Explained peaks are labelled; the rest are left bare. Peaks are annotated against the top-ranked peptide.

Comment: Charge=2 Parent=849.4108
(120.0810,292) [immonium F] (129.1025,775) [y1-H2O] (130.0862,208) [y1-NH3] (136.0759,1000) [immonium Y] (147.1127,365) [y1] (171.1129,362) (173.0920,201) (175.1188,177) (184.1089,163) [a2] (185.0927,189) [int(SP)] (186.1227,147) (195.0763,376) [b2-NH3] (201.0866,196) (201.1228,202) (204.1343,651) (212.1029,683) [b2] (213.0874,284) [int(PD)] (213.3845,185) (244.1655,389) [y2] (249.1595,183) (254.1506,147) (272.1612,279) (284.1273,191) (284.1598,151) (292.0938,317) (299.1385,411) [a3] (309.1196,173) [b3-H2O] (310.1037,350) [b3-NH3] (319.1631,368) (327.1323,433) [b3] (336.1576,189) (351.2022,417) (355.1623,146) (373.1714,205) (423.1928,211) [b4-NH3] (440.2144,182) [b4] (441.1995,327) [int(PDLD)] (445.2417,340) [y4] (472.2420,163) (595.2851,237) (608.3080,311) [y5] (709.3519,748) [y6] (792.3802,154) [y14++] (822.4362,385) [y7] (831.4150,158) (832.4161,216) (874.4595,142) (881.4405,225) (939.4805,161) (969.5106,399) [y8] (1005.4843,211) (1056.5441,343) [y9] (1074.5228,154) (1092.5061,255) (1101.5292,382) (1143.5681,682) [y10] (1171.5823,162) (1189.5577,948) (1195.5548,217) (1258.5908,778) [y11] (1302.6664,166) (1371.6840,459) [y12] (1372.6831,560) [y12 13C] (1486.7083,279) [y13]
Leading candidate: NPDLDSSFITYNSPK
Estimated confidence: firm
Elemental formula: C75H112N18O27
Calculated mass: 1696.7944 Da
Matched intensity: 59%
Peptide ends: one end was not made by the enzyme

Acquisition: The sample originates from Maribacter sp. MAR_2009_72. The sample: strain: MAR_2009_72 (DSM 29384); material: cells; medium: HaHa_100V with 0.3 g/L casamino acids; treatment: galactose; dose: 2 g/L; time: harvest at OD600 0.25. Proteins were proteolysed with trypsin. Instrument and fragmentation method: Q Exactive HF, HCD.